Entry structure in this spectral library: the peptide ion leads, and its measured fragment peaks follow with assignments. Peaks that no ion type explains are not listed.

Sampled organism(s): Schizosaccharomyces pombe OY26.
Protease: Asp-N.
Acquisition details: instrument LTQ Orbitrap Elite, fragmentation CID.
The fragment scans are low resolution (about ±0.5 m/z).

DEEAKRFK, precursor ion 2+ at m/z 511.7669
216.96	26	a2
244.98	30	b2
374.15	27	b3
445.40	95	y7-H2O++ or b4
450.27	29	y3
454.44	100	y7++
578.35	19	y4
649.33	40	y5
650.34	21	y5 13C
778.31	20	y6
Assignment confidence: 0.99

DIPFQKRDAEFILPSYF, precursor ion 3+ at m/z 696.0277
513.17	20	y4
514.21	6	y4 13C
626.04	17	y5
731.04	21	b12++
787.66	85	b13++
879.90	23	b15++
961.47	100	b16++
Assignment confidence: 0.99